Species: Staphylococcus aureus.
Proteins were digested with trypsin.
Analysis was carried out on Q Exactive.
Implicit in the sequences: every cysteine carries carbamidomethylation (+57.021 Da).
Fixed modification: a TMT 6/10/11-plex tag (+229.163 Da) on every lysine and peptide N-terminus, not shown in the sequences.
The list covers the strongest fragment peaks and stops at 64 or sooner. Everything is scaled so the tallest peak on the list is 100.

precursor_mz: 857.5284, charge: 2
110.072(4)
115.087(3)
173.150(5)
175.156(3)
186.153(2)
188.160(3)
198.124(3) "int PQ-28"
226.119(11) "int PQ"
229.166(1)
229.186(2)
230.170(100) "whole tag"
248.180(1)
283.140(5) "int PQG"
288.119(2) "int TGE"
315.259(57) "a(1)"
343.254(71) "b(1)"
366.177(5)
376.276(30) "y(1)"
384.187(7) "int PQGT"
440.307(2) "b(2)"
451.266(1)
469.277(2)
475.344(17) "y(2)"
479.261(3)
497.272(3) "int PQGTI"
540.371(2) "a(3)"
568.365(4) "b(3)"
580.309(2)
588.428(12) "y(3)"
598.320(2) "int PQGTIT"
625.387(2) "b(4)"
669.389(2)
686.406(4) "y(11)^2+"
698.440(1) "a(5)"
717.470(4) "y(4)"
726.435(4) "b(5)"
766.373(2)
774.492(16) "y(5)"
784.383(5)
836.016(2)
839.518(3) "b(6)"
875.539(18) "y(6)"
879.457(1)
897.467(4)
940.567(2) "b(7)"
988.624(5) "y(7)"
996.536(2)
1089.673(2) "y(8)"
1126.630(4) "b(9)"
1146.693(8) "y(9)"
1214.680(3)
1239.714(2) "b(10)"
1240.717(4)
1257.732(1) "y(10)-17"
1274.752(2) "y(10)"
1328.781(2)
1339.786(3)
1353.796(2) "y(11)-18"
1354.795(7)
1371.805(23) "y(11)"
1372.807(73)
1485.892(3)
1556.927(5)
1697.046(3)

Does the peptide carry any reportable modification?
None.

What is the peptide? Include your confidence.
* IPQGTITGEIVK, very strong

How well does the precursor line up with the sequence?
We calculate m/z 857.5294, so the error is -1.1 ppm.